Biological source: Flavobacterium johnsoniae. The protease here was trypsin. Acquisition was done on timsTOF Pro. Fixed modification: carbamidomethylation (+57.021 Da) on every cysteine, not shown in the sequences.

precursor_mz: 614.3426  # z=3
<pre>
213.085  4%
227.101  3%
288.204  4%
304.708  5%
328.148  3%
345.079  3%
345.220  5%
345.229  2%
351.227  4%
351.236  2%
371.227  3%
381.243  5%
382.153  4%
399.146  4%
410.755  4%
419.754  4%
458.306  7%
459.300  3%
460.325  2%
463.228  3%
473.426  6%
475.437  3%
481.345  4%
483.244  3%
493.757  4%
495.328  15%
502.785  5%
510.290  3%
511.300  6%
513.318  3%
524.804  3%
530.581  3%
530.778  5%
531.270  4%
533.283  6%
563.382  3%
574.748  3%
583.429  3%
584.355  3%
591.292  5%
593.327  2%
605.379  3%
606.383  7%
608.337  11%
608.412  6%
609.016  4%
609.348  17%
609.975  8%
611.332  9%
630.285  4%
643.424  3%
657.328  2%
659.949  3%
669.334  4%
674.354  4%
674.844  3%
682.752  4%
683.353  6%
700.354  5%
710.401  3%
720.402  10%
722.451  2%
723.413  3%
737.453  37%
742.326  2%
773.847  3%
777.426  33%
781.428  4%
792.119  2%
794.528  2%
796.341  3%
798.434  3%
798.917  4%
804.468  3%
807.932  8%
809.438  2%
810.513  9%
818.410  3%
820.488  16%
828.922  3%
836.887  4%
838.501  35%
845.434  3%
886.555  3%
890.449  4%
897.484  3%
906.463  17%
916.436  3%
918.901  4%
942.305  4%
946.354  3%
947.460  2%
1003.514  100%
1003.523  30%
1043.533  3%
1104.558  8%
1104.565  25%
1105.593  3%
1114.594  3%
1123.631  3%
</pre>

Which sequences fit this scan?
1) KVPAVIETPEGDFIGIR - 99%

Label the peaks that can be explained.
227.101 internal-PE
288.204 y2
304.708 b6 2+
328.148 internal-ETP
345.220 y3
410.755 b8-H2O 2+
419.754 b8 2+
458.306 y4
493.757 y9-NH3 2+
495.328 b5
510.290 internal-PAVIE
605.379 y5
608.337 precursor-H2O 3+
608.412 b6
683.353 b13-H2O 2+
720.402 y6
737.453 b7
777.426 y7
798.434 y15-H2O 2+
798.917 y15-NH3 2+
820.488 b8-H2O
838.501 b8
906.463 y8
1003.523 y9
1104.565 y10

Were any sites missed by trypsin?
1 missed, following K1.

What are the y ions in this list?
y2, y3, y4, y5, y6, y7, y8, y9 and y10.